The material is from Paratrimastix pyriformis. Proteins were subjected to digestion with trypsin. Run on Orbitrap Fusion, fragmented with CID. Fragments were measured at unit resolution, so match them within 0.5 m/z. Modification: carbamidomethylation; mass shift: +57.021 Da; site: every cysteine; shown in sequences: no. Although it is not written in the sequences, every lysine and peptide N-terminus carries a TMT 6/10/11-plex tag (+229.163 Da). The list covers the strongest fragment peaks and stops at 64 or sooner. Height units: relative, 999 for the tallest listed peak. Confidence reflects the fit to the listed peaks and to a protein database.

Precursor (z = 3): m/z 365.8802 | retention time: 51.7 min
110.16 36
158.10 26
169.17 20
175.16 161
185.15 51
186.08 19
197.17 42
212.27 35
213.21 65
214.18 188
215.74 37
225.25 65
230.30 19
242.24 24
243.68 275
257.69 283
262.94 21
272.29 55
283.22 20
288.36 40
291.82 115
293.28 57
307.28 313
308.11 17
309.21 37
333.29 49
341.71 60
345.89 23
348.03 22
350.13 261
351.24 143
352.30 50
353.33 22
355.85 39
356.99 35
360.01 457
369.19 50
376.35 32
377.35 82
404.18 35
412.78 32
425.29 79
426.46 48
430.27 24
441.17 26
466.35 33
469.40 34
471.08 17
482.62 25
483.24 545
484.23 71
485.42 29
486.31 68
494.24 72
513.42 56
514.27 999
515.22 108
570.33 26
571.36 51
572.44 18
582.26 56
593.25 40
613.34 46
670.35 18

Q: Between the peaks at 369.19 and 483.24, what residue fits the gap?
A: The residue matching the gap of 114.05 is asparagine (N), residue mass 114.04.

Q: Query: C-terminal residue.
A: R = arginine.

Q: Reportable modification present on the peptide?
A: Nope.

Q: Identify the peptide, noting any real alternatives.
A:
#1 FHVNPPR	secure, 99%

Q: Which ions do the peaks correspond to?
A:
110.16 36 immonium H
158.10 26 ?
169.17 20 ?
175.16 161 y1
185.15 51 ?
186.08 19 ?
197.17 42 ?
212.27 35 ?
213.21 65 ?
214.18 188 ?
215.74 37 ?
225.25 65 ?
230.30 19 ?
242.24 24 ?
243.68 275 ?
257.69 283 b2(2+)
262.94 21 ?
272.29 55 y2
283.22 20 ?
288.36 40 ?
291.82 115 y5(2+)
293.28 57 ?
307.28 313 b3(2+)
308.11 17 ?
309.21 37 ?
333.29 49 ?
341.71 60 ?
345.89 23 ?
348.03 22 ?
350.13 261 ?
351.24 143 ?
352.30 50 ?
353.33 22 ?
355.85 39 ?
356.99 35 ?
360.01 457 ?
369.19 50 y3
376.35 32 ?
377.35 82 b1
404.18 35 ?
412.78 32 ?
425.29 79 ?
426.46 48 ?
430.27 24 ?
441.17 26 ?
466.35 33 ?
469.40 34 ?
471.08 17 ?
482.62 25 ?
483.24 545 y4
484.23 71 y4 M+1
485.42 29 ?
486.31 68 a2
494.24 72 ?
513.42 56 ?
514.27 999 b2
515.22 108 b2 M+1
570.33 26 ?
571.36 51 ?
572.44 18 ?
582.26 56 y5
593.25 40 ?
613.34 46 b3
670.35 18 ?

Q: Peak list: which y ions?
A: y1, y2, y3, y4 and y5.

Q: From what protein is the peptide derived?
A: Lysophosphatidylcholine acyltransferase 2 (PAPYR_711, A0ABQ8UU98), residues 22 to 28.

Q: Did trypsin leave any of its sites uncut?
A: Missed cleavages: none.